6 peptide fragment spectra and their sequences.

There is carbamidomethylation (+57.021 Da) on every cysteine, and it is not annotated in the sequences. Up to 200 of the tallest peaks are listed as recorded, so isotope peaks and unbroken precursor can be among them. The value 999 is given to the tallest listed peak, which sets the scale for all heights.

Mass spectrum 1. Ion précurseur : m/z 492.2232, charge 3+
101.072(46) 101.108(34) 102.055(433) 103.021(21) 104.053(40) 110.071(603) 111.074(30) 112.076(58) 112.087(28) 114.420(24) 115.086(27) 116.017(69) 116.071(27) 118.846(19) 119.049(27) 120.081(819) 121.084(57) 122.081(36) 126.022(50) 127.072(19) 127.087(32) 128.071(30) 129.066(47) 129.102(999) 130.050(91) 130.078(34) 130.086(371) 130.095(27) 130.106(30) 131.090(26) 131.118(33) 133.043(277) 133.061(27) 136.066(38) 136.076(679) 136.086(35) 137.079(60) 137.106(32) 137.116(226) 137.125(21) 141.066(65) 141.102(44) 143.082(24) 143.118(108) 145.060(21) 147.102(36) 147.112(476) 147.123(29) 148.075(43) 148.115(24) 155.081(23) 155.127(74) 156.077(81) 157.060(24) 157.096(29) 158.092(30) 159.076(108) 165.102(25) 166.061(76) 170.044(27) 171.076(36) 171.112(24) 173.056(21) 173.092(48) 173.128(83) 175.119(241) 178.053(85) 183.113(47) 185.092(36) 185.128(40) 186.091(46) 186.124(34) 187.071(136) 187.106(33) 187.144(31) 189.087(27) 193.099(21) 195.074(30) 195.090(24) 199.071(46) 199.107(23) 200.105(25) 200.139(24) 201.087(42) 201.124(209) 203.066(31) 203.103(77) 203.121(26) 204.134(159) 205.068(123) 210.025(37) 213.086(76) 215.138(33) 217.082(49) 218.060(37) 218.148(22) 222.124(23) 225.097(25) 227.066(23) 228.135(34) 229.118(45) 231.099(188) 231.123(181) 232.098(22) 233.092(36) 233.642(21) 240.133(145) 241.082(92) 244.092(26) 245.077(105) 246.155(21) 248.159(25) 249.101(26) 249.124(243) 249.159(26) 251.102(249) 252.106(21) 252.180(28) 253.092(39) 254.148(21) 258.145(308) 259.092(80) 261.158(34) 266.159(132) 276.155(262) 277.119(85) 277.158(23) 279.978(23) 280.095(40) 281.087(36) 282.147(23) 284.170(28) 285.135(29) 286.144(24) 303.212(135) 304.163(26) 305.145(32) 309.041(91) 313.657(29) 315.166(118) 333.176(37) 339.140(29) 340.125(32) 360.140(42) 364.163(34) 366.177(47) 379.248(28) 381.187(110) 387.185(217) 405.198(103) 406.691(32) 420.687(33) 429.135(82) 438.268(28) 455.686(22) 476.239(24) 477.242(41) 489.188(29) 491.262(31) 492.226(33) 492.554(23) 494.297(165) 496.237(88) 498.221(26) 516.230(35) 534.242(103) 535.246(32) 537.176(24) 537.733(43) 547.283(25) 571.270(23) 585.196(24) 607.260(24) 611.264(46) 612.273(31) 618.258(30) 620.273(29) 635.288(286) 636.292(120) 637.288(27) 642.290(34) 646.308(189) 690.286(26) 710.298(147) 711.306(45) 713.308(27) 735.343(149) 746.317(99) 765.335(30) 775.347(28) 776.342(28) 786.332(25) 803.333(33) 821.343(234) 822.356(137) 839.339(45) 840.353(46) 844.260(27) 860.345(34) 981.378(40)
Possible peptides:
1) KHN(deam)LCGETEEEK (confidence 99%)
Modified residues: deamidation on N3; Formula: C59H95N17O25S; Precursor neutral mass: 1473.648 Da
Matched peaks: 147.112 y1+, 276.155 y2+, 405.198 y3+, 203.103 y3++, 534.242 y4+, 635.288 y5+, 821.343 y7+, 981.378 y8+, 266.159 b2+, 381.187 b3+, 840.353 b7+, 420.687 b7++, 129.102 y1-H2O+, 130.086 y1-NH3+, 258.145 y2-H2O+, 387.185 y3-H2O+, 516.230 y4-H2O+, 618.258 y5-NH3+, 746.317 y6-H2O+, 803.333 y7-H2O+, 364.163 b3-NH3+, 477.242 b4-NH3+, 822.356 b7-H2O+, 101.108 a1+, 360.140 internal-ETE, 366.177 internal-HN(deam)L, 102.055 imm E, 110.071 imm H, 133.043 imm C(cam), 111.074 imm H M+1, 131.090 y1-NH3+ M+1, 148.115 y1+ M+1, 277.158 y2+ M+1, 535.246 y4+ M+1, 636.292 y5+ M+1

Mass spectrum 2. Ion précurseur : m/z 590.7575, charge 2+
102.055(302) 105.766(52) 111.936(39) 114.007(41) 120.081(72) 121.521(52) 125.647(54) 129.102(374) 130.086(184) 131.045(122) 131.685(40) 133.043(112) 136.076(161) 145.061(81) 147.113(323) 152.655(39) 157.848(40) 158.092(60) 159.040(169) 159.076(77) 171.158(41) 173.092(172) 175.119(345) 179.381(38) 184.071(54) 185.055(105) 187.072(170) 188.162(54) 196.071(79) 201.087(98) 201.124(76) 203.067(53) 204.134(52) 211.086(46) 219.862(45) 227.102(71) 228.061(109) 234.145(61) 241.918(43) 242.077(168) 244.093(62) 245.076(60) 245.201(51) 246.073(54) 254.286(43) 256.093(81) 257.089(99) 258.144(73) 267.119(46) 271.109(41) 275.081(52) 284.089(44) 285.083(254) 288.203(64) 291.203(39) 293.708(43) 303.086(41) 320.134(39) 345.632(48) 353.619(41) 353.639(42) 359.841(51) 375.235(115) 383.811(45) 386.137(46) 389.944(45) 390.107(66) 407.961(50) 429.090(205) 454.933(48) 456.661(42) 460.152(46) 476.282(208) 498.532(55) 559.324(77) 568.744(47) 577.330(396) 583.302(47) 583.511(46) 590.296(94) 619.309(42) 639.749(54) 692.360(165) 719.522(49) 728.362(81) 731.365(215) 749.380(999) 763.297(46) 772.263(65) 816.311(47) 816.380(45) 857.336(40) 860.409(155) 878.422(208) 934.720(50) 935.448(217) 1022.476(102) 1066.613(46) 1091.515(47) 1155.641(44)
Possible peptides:
1) (carb)-DSGEGDTTSLR (confidence 99%)
Modified residues: carbamylation on the N-terminus; Formula: C44H73N15O23; Precursor neutral mass: 1179.500 Da
Matched peaks: 175.119 y1+, 288.203 y2+, 375.235 y3+, 476.282 y4+, 577.330 y5+, 692.360 y6+, 749.380 y7+, 878.422 y8+, 935.448 y9+, 1022.476 y10+, 159.040 b1+, 246.073 b2+, 158.092 y1-NH3+, 559.324 y5-H2O+, 731.365 y7-H2O+, 860.409 y8-H2O+, 228.061 b2-H2O+, 285.083 b3-H2O+, 131.045 a1+, 145.061 internal-SG, 159.076 internal-GE-CO, 187.072 internal-GE, 201.124 internal-SL, 244.093 internal-GEG, 102.055 imm E

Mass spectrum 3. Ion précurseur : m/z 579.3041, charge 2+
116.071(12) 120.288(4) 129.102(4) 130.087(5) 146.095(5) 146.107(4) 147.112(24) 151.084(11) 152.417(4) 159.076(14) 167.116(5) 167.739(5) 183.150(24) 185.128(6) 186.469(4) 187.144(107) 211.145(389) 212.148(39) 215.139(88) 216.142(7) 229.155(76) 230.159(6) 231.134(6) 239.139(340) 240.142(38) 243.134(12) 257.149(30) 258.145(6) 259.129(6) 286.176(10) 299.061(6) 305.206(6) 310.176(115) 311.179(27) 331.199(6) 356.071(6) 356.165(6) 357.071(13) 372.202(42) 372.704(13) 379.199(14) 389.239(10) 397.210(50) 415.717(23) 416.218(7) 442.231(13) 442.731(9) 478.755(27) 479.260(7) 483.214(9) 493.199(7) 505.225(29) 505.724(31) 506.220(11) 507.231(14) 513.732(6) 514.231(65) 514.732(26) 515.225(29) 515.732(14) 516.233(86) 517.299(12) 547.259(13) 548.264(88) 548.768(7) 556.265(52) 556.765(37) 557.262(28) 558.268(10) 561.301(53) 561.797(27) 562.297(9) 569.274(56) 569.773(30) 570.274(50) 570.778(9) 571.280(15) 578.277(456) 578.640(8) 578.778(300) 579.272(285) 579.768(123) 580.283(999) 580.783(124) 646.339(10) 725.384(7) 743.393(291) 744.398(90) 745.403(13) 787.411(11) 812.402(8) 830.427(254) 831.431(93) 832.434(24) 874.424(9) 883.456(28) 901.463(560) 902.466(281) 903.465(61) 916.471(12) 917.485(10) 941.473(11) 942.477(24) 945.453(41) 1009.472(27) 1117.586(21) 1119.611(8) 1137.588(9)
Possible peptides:
1) (ac)-TLASPEQLEK (confidence 99%)
Modified residues: acetylation on the N-terminus; Formula: C50H84N12O19; Precursor neutral mass: 1156.594 Da
Matched peaks: 147.112 y1+, 389.239 y3+, 517.299 y4+, 646.339 y5+, 743.393 y6+, 372.202 y6++, 830.427 y7+, 415.717 y7++, 901.463 y8+, 257.149 b2+, 129.102 y1-H2O+, 130.087 y1-NH3+, 258.145 y2-H2O+, 259.129 y2-NH3+, 725.384 y6-H2O+, 883.456 y8-H2O+, 442.231 y8-H2O++, 239.139 b2-H2O+, 310.176 b3-H2O+, 397.210 b4-H2O+, 116.071 a1+, 229.155 a2+, 159.076 internal-AS, 185.128 internal-LA, 215.139 internal-LE-CO, 243.134 internal-LE, 216.142 internal-LE-CO M+1, 230.159 a2+ M+1, 240.142 b2-H2O+ M+1, 311.179 b3-H2O+ M+1, 372.704 y6++ M+1, 416.218 y7++ M+1, 442.731 y8-H2O++ M+1, 744.398 y6+ M+1, 745.403 y6+ M+2, 831.431 y7+ M+1, 832.434 y7+ M+2, 902.466 y8+ M+1, 903.465 y8+ M+2

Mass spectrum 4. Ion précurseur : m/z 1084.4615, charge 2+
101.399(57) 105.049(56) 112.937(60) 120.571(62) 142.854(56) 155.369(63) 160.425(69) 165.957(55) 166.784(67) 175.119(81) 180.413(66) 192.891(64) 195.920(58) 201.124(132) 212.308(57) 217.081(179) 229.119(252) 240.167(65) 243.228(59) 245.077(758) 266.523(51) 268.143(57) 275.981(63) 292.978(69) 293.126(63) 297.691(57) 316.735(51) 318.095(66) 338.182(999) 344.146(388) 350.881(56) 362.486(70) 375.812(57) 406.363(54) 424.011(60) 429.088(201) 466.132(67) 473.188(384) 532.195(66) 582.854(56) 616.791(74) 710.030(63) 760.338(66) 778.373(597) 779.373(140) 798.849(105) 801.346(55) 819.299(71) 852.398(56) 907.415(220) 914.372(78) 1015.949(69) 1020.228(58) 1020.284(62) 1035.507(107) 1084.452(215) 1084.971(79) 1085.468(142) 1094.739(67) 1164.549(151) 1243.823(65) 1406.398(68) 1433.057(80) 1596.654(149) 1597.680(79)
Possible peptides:
1) DEVEVSDDDEKEPEVDYR (confidence 99%)
Modified residues: none; Formula: C89H134N22O41; Precursor neutral mass: 2166.908 Da
Matched peaks: 175.119 y1+, 338.182 y2+, 778.373 y6+, 907.415 y7+, 1035.507 y8+, 1164.549 y9+, 1596.654 y13+, 245.077 b2+, 344.146 b3+, 473.188 b4+, 217.081 a2+, 201.124 internal-EV-CO, 229.119 internal-EV, 318.095 internal-SDD, 779.373 y6+ M+1

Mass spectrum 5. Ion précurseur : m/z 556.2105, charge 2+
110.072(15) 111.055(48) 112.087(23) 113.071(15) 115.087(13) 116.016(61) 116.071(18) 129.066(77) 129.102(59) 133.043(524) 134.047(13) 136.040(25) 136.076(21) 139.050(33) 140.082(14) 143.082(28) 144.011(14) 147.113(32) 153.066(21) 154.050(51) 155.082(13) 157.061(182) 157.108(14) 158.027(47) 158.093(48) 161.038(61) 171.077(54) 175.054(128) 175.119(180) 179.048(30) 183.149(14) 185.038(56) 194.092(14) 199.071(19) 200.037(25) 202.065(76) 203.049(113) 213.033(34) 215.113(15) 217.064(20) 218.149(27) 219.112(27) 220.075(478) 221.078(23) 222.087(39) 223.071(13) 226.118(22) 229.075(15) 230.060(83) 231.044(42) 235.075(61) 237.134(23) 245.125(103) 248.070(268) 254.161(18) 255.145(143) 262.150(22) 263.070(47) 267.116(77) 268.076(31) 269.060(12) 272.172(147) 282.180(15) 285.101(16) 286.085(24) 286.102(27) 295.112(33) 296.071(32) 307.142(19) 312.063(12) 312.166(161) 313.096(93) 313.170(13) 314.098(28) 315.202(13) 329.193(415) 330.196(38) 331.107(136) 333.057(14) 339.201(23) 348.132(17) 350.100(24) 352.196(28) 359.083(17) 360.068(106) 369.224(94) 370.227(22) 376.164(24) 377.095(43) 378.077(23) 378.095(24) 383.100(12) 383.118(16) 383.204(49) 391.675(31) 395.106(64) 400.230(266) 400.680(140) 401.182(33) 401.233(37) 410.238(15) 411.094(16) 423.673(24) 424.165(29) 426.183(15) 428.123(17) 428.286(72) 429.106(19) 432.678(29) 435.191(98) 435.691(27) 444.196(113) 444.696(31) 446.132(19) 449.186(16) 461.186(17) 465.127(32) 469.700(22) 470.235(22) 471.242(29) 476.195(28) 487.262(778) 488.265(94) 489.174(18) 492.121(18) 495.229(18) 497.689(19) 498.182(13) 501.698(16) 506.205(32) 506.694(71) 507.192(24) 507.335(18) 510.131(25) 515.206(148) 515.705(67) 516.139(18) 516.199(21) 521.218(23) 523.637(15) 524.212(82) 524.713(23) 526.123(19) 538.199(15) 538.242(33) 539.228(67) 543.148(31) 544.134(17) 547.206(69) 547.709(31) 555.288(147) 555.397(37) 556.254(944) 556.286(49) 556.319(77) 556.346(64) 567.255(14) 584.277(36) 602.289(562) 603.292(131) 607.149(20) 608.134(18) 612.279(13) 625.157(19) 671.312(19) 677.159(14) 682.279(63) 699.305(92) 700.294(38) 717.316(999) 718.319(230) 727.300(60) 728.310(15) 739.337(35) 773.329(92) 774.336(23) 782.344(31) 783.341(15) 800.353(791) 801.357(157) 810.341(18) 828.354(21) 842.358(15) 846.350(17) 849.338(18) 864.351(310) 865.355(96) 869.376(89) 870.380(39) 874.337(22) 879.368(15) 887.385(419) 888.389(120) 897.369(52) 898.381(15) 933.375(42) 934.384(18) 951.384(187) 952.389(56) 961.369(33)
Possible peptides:
1) CSM(ox)DDSAGPR (confidence 99%)
Modified residues: oxidation on M3; Formula: C40H66N14O19S2; Precursor neutral mass: 1110.406 Da
Matched peaks: 175.119 y1+, 272.172 y2+, 329.193 y3+, 400.230 y4+, 487.262 y5+, 602.289 y6+, 717.316 y7+, 864.351 y8+, 432.678 y8++, 951.384 y9+, 476.195 y9++, 248.070 b2+, 395.106 b3+, 510.131 b4+, 625.157 b5+, 157.108 y1-H2O+, 158.093 y1-NH3+, 254.161 y2-H2O+, 255.145 y2-NH3+, 312.166 y3-NH3+, 383.204 y4-NH3+, 470.235 y5-NH3+, 584.277 y6-H2O+, 699.305 y7-H2O+, 700.294 y7-NH3+, 800.353 y8-CH4SO+, 400.680 y8-CH4SO++, 423.673 y8-H2O++, 424.165 y8-NH3++, 887.385 y9-CH4SO+, 933.375 y9-H2O+, 444.196 y9-CH4SO++, 230.060 b2-H2O+, 331.107 b3-CH4SO+, 377.095 b3-H2O+, 446.132 b4-CH4SO+, 492.121 b4-H2O+, 607.149 b5-H2O+, 133.043 a1+, 220.075 a2+, 524.212 parent-CH4SO++, 547.206 parent-H2O++, 129.066 internal-AG, 155.082 internal-GP, 217.064 internal-SM(ox)-H2O, 226.118 internal-AGP, 235.075 internal-SM(ox), 263.070 internal-M(ox)D, 350.100 internal-SM(ox)D, 378.095 internal-M(ox)DD, 465.127 internal-SM(ox)DD, 112.087 imm R-NH3, 134.047 a1+ M+1, 221.078 a2+ M+1, 313.170 y3-NH3+ M+1, 330.196 y3+ M+1, 401.182 y8-CH4SO++ M+1, 401.233 y4+ M+1, 444.696 y9-CH4SO++ M+1, 488.265 y5+ M+1, 524.713 parent-CH4SO++ M+1, 547.709 parent-H2O++ M+1, 603.292 y6+ M+1, 718.319 y7+ M+1, 801.357 y8-CH4SO+ M+1, 865.355 y8+ M+1, 888.389 y9-CH4SO+ M+1, 934.384 y9-H2O+ M+1, 952.389 y9+ M+1

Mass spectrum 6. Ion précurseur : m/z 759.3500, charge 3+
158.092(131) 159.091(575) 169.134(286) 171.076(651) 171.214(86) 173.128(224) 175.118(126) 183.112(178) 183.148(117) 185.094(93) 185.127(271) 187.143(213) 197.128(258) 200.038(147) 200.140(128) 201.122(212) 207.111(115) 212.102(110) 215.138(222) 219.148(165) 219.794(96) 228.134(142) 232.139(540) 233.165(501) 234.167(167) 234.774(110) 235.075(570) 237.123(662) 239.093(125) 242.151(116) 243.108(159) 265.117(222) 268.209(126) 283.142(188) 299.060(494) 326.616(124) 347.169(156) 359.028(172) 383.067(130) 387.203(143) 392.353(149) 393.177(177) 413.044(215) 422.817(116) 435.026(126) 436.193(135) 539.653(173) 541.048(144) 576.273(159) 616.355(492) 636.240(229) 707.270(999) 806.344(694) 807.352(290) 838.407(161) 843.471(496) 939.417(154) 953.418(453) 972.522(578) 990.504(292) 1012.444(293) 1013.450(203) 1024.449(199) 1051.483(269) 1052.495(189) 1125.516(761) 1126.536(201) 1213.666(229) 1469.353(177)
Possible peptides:
1) VNIHCPCGLVTAFVACEDGR picked at isotope +1 (confidence 85%)
2) VN(deam)IHCPCGLVTAFVACEDGR (confidence 5%)
Modified residues: only the fixed ones; Formula: C95H151N29O30S3; Precursor neutral mass: 2275.028 Da (M+1 peak)
Matched peaks under the best match: 175.118 y1+, 232.139 y2+, 347.169 y3+, 636.240 y5+, 707.270 y6+, 806.344 y7+, 953.418 y8+, 1024.449 y9+, 1125.516 y10+, 1051.483 b9+, 158.092 y1-NH3+, 807.352 y7+ M+1, 1052.495 b9+ M+1

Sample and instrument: Sample: Homo sapiens. Digested with trypsin. Ions fragmented via HCD.